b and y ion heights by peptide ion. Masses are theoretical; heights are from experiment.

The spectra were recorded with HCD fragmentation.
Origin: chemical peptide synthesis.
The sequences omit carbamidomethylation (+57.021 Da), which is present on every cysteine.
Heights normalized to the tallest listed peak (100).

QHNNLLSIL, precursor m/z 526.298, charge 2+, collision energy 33
mz: 132.102, int: 54 <y(1)> / mz: 245.186, int: 61 <y(2)> / mz: 247.609, int: 5 <b(4)++> / mz: 266.125, int: 22 <b(2)> / mz: 304.151, int: 24 <b(5)++>
mz: 332.218, int: 7 <y(3)> / mz: 360.693, int: 5 <b(6)++> / mz: 380.168, int: 12 <b(3)> / mz: 404.209, int: 8 <b(7)++> / mz: 494.211, int: 51 <b(4)>
mz: 607.295, int: 100 <b(5)> / mz: 720.379, int: 54 <b(6)> / mz: 807.411, int: 76 <b(7)> / mz: 920.495, int: 12 <b(8)>

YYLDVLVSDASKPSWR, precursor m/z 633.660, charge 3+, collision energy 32
mz: 175.119, int: 13 <y(1)> / mz: 327.134, int: 97 <b(2)> / mz: 416.227, int: 10 <y(7)++> / mz: 440.218, int: 6 <b(3)> / mz: 448.230, int: 3 <y(3)>
mz: 473.741, int: 10 <y(8)++> / mz: 517.257, int: 45 <y(9)++> / mz: 545.283, int: 94 <y(4)> / mz: 555.245, int: 10 <b(4)> / mz: 566.791, int: 48 <y(10)++>
mz: 623.333, int: 61 <y(11)++> / mz: 672.867, int: 32 <y(12)++> / mz: 673.378, int: 39 <y(5)> / mz: 730.381, int: 48 <y(13)++> / mz: 760.410, int: 29 <y(6)>
mz: 786.923, int: 71 <y(14)++> / mz: 831.447, int: 35 <y(7)> / mz: 868.454, int: 13 <y(15)++> / mz: 946.474, int: 23 <y(8)> / mz: 1033.506, int: 100 <y(9)>
mz: 1132.575, int: 45 <y(10)> / mz: 1245.659, int: 13 <y(11)>

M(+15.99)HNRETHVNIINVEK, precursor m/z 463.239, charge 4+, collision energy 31
mz: 147.113, int: 23 <y(1)> / mz: 276.155, int: 16 <y(2)> / mz: 285.102, int: 2 <b(2)> / mz: 308.136, int: 4 <b(7)+++> / mz: 375.224, int: 13 <y(3)>
mz: 379.174, int: 41 <b(9)+++> / mz: 393.172, int: 2 <b(6)++> / mz: 416.868, int: 4 <b(10)+++> / mz: 461.701, int: 46 <b(7)++> / mz: 489.267, int: 57 <y(4)>
mz: 511.235, int: 18 <b(8)++> / mz: 568.257, int: 100 <b(9)++> / mz: 602.351, int: 33 <y(5)> / mz: 624.799, int: 39 <b(10)++> / mz: 681.341, int: 10 <b(11)++>
mz: 684.288, int: 2 <b(5)> / mz: 715.435, int: 11 <y(6)> / mz: 738.362, int: 16 <b(12)++> / mz: 785.336, int: 8 <b(6)> / mz: 829.478, int: 11 <y(7)>
mz: 922.395, int: 2 <b(7)>

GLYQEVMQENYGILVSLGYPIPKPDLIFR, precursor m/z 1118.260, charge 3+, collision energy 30
mz: 171.113, int: 2 <b(2)> / mz: 175.119, int: 12 <y(1)> / mz: 322.187, int: 6 <y(2)> / mz: 334.176, int: 15 <b(3)> / mz: 462.235, int: 6 <b(4)>
mz: 493.295, int: 5 <y(8)++> / mz: 548.355, int: 24 <y(4)> / mz: 591.277, int: 21 <b(5)> / mz: 598.364, int: 14 <y(10)++> / mz: 679.895, int: 5 <y(11)++>
mz: 690.346, int: 25 <b(6)> / mz: 708.406, int: 6 <y(12)++> / mz: 760.435, int: 40 <y(6)> / mz: 764.948, int: 4 <y(13)++> / mz: 808.464, int: 18 <y(14)++>
mz: 821.386, int: 6 <b(7)> / mz: 857.998, int: 6 <y(15)++> / mz: 914.540, int: 15 <y(16)++> / mz: 949.445, int: 4 <b(8)> / mz: 985.583, int: 78 <y(8)>
mz: 999.593, int: 19 <y(18)++> / mz: 1081.125, int: 14 <y(19)++> / mz: 1138.146, int: 15 <y(20)++> / mz: 1195.720, int: 100 <y(10)> / mz: 1202.667, int: 17 <y(21)++>
mz: 1266.697, int: 16 <y(22)++> / mz: 1332.217, int: 41 <y(23)++> / mz: 1358.783, int: 7 <y(11)> / mz: 1381.751, int: 11 <y(24)++> / mz: 1415.805, int: 42 <y(12)>
mz: 1446.272, int: 4 <y(25)++> / mz: 1528.889, int: 7 <y(13)> / mz: 1615.921, int: 30 <y(14)>

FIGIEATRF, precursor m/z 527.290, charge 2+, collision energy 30
mz: 261.160, int: 16 <b(2)> / mz: 318.181, int: 14 <b(3)> / mz: 423.235, int: 2 <y(3)> / mz: 431.265, int: 1 <b(4)> / mz: 453.756, int: 2 <y(8)++>
mz: 494.272, int: 9 <y(4)> / mz: 623.315, int: 29 <y(5)> / mz: 736.399, int: 6 <y(6)> / mz: 793.420, int: 100 <y(7)> / mz: 906.504, int: 4 <y(8)>

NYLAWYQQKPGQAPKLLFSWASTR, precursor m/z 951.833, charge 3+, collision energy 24
mz: 175.119, int: 5 <y(1)> / mz: 278.114, int: 77 <b(2)> / mz: 354.177, int: 3 <y(6)++> / mz: 363.199, int: 10 <y(3)> / mz: 391.198, int: 100 <b(3)>
mz: 434.236, int: 4 <y(4)> / mz: 462.235, int: 66 <b(4)> / mz: 620.315, int: 12 <y(5)> / mz: 648.314, int: 28 <b(5)> / mz: 653.369, int: 36 <y(11)++>
mz: 688.888, int: 14 <y(12)++> / mz: 707.347, int: 9 <y(6)> / mz: 739.365, int: 2 <b(12)++> / mz: 774.883, int: 3 <b(13)++> / mz: 781.428, int: 3 <y(14)++>
mz: 811.377, int: 14 <b(6)> / mz: 829.954, int: 89 <y(15)++> / mz: 854.416, int: 23 <y(7)> / mz: 894.002, int: 38 <y(16)++> / mz: 939.436, int: 8 <b(7)>
mz: 943.999, int: 16 <b(16)++> / mz: 958.031, int: 28 <y(17)++> / mz: 967.500, int: 21 <y(8)> / mz: 1000.541, int: 7 <b(17)++> / mz: 1022.060, int: 43 <y(18)++>
mz: 1067.495, int: 11 <b(8)> / mz: 1080.584, int: 11 <y(9)> / mz: 1103.592, int: 90 <y(19)++> / mz: 1117.591, int: 2 <b(19)++> / mz: 1195.589, int: 11 <b(9)>
mz: 1196.632, int: 92 <y(20)++> / mz: 1208.679, int: 4 <y(10)> / mz: 1232.150, int: 78 <y(21)++> / mz: 1288.692, int: 27 <y(22)++> / mz: 1292.642, int: 2 <b(10)>
mz: 1305.731, int: 21 <y(11)> / mz: 1376.769, int: 5 <y(12)> / mz: 1548.759, int: 9 <b(13)> / mz: 1658.901, int: 8 <y(15)>

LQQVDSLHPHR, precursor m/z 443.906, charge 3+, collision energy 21
mz: 175.119, int: 4 <y(1)> / mz: 242.150, int: 40 <b(2)> / mz: 273.648, int: 2 <y(4)++> / mz: 370.208, int: 4 <b(3)> / mz: 373.706, int: 8 <y(6)++>
mz: 409.231, int: 25 <y(3)> / mz: 431.220, int: 13 <y(7)++> / mz: 461.243, int: 2 <b(8)++> / mz: 480.754, int: 28 <y(8)++> / mz: 544.783, int: 100 <y(9)++>
mz: 546.290, int: 6 <y(4)> / mz: 584.304, int: 3 <b(5)> / mz: 608.813, int: 11 <y(10)++> / mz: 659.374, int: 1 <y(5)> / mz: 746.406, int: 2 <y(6)>
mz: 861.433, int: 5 <y(7)>

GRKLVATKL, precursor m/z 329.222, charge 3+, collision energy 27
mz: 132.102, int: 23 <y(1)> / mz: 171.616, int: 2 <b(3)++> / mz: 214.130, int: 12 <b(2)> / mz: 216.644, int: 2 <y(4)++> / mz: 228.158, int: 34 <b(4)++>
mz: 260.197, int: 59 <y(2)> / mz: 266.179, int: 7 <y(5)++> / mz: 277.692, int: 21 <b(5)++> / mz: 313.211, int: 4 <b(6)++> / mz: 342.225, int: 80 <b(3)>
mz: 361.245, int: 34 <y(3)> / mz: 363.735, int: 5 <b(7)++> / mz: 427.782, int: 24 <b(8)++> / mz: 432.282, int: 100 <y(4)> / mz: 455.309, int: 56 <b(4)>
mz: 531.350, int: 27 <y(5)> / mz: 554.377, int: 16 <b(5)> / mz: 625.414, int: 21 <b(6)> / mz: 726.462, int: 15 <b(7)>

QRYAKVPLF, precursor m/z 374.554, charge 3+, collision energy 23
mz: 166.086, int: 83 <y(1)> / mz: 279.170, int: 2 <y(2)> / mz: 285.167, int: 1 <b(2)> / mz: 373.719, int: 17 <b(6)++> / mz: 376.223, int: 2 <y(3)>
mz: 422.245, int: 26 <b(7)++> / mz: 478.787, int: 100 <b(8)++> / mz: 519.267, int: 5 <b(4)> / mz: 647.362, int: 6 <b(5)> / mz: 746.431, int: 14 <b(6)>

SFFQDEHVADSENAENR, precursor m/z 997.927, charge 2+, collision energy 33
mz: 175.119, int: 6 <y(1)> / mz: 235.108, int: 17 <b(2)> / mz: 289.162, int: 14 <y(2)> / mz: 382.176, int: 6 <b(3)> / mz: 489.242, int: 4 <y(4)>
mz: 603.284, int: 19 <y(5)> / mz: 621.279, int: 12 <y(11)++> / mz: 732.327, int: 7 <y(6)> / mz: 807.343, int: 4 <y(14)++> / mz: 819.359, int: 59 <y(7)>
mz: 880.877, int: 21 <y(15)++> / mz: 891.363, int: 39 <b(7)> / mz: 934.386, int: 38 <y(8)> / mz: 990.432, int: 28 <b(8)> / mz: 1005.423, int: 100 <y(9)>
mz: 1061.469, int: 7 <b(9)> / mz: 1104.492, int: 54 <y(10)> / mz: 1176.496, int: 6 <b(10)> / mz: 1241.551, int: 38 <y(11)> / mz: 1370.593, int: 12 <y(12)>
mz: 1485.620, int: 6 <y(13)>

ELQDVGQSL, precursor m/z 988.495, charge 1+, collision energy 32
mz: 132.102, int: 7 <y(1)> / mz: 219.134, int: 12 <y(2)> / mz: 243.134, int: 18 <b(2)> / mz: 347.193, int: 7 <y(3)> / mz: 371.193, int: 27 <b(3)>
mz: 404.214, int: 8 <y(4)> / mz: 486.219, int: 100 <b(4)> / mz: 503.282, int: 13 <y(5)> / mz: 585.288, int: 38 <b(5)> / mz: 618.309, int: 5 <y(6)>
mz: 642.309, int: 15 <b(6)> / mz: 746.368, int: 5 <y(7)> / mz: 770.368, int: 8 <b(7)> / mz: 857.400, int: 7 <b(8)>